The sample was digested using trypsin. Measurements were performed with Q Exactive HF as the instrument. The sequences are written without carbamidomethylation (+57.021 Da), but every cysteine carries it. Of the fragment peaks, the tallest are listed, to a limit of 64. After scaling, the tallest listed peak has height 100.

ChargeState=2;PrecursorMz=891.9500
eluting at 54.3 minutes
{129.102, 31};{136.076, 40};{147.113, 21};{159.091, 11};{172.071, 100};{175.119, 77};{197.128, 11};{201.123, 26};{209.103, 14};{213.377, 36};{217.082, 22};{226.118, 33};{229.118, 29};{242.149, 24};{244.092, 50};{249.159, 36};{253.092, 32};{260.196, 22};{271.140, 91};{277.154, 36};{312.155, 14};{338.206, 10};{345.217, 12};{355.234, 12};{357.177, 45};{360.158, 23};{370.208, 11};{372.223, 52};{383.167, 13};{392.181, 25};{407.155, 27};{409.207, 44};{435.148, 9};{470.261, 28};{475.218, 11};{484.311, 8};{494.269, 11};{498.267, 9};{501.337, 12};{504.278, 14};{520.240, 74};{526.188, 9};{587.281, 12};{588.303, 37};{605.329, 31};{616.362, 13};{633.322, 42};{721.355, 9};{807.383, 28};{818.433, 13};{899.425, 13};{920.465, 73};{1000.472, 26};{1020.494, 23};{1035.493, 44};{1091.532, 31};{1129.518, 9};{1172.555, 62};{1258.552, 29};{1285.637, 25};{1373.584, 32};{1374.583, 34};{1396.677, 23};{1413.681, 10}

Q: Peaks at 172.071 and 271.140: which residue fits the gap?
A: That is a gap of 99.069, so it matches valine (V) (residue mass 99.068).

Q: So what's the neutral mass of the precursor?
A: 1781.885 Da, where the mass equals 2 times (m/z − 1.00728).

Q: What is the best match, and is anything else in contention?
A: GNVVQLHDLSSETIDR (prob. 99%)

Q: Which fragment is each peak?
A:
172.07 b2
175.12 y1
271.14 b3
370.21 b4
498.27 b5
504.28 y4
633.32 y5
807.38 y7
920.47 y8
1035.49 y9
1172.56 y10
1285.64 y11
1396.68 y12-NH3

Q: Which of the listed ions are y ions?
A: y1, y4, y5, y7, y8, y9, y10 and y11.